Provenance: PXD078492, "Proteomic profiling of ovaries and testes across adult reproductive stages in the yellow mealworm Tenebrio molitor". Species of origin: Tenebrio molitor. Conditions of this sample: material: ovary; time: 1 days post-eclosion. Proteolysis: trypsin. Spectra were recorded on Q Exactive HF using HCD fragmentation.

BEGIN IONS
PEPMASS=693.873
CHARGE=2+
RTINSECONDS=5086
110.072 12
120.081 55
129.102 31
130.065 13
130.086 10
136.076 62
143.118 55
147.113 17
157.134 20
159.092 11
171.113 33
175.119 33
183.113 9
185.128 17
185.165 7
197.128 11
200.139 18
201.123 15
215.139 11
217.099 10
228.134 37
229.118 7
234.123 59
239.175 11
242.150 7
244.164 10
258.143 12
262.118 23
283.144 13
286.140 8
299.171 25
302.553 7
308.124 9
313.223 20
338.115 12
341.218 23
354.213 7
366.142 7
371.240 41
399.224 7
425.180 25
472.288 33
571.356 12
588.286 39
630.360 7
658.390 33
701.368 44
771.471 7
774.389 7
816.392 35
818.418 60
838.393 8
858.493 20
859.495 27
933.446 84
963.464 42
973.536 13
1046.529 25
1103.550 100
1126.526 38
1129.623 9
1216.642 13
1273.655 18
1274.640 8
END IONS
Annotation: a2+ 143.12, b2+ 171.11, y1+ 175.12, VT-H2O internal 183.11, PV internal 197.13, VT internal 201.12, GIG internal 228.13, LD internal 229.12, GLD internal 286.14, a4+ 313.22, b4+ 341.22, y3-NH3+ 354.21, y3+ 371.24, IGLD internal 399.22, y4+ 472.29, y5+ 571.36, y6+ 658.39, b8+ 816.39, y7+ 818.42, y8+ 933.45, y9+ 1046.53, y10+ 1103.55, y11+ 1216.64, y12+ 1273.66
Peptide call: IGIGLDC[+57.0215]SVTPVR
Estimated probability: 99%
Could also be: none close
PTMs: carbamidomethylation on C7; Bonds covered: 11 of 12; Protein: Selenide, water dikinase (GEV33_007079, A0A8J6HJZ6); Species: Tenebrio molitor; Measured neutral mass: 1385.731 Da; Residues whose order the peaks leave open: P11-V12